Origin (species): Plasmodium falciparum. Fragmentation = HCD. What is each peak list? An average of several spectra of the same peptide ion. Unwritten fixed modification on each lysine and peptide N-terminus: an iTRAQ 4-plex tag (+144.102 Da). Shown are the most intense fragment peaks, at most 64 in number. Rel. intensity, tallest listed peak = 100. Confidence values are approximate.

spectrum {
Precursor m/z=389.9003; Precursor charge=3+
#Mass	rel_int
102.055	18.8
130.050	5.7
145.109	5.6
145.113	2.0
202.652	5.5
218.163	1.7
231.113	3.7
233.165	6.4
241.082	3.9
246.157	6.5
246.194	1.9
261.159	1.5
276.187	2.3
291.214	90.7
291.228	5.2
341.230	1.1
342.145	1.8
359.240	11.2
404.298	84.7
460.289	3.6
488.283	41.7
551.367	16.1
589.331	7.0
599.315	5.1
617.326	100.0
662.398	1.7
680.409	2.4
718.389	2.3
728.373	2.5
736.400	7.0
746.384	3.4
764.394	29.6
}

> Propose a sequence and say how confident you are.
TLEEFLK
Probability: 0.99
Could also be: none in contention

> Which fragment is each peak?
102.055 = immonium E | 145.109 = cleaved tag | 202.652 = y2^2 | 218.163 = a1 | 233.165 = int FL-CO | 246.157 = b1 | 261.159 = int FL | 276.187 = y3^2 | 291.214 = y1 | 341.230 = b2-H2O | 359.240 = b2 | 404.298 = y2 | 460.289 = a3 | 488.283 = b3 | 551.367 = y3 | 589.331 = a4 | 599.315 = b4-H2O | 617.326 = b4 | 662.398 = y4-H2O | 680.409 = y4 | 736.400 = a5 | 746.384 = b5-H2O | 764.394 = b5

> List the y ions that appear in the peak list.
y1, y2, y3 and y4.

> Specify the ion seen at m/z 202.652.
The annotation at m/z 202.652 is y2^2, which stands for the last 2 residues (LK), charge 2+.